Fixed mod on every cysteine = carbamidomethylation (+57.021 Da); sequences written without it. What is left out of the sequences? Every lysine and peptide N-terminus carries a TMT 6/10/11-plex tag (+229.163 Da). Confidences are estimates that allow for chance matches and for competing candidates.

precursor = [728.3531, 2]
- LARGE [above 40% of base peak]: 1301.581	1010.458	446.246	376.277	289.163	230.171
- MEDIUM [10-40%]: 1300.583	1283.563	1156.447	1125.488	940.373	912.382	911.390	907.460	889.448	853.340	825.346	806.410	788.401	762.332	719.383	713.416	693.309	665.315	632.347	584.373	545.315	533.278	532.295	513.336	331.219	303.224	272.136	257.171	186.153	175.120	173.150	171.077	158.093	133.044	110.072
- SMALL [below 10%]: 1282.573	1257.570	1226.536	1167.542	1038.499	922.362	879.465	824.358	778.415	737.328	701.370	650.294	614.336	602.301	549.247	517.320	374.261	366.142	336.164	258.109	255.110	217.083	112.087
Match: TN(deam)VSSSTMENR
Probability: 99%
Formula: C54[13C]4H99N16[15N]O24S
Calculated monoisotopic mass: 1454.6874 Da
Precursor error: +2.9 ppm
Share of listed intensity explained: 54%
Bonds covered: 10 of 10
Neutral mass: 1454.692 Da
Order not fixed by the main ion series: none
Interpreted peaks:
  446.246 b2
  230.171 cleaved tag
  289.163 y2
  1010.458 y9
  175.120 y1
  272.136 y2-NH3
  545.315 b3
  889.448 b7-H2O
  632.347 b4
  331.219 b1
  907.460 b7
  911.390 y8
  788.401 b6-H2O
  806.410 b6
  158.093 y1-NH3
  719.383 b5
  912.382 y8 isotope
  303.224 a1
  1125.488 y10
  879.465 a7
  112.087 Imm-R-NH3
  701.370 b5-H2O
  824.358 y7
  549.247 y4
  737.328 y6
  614.336 b4-H2O
  517.320 a3
  778.415 a6
  1167.542 b9
  650.294 y5
  1038.499 b8

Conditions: The sample comes from Mus musculus.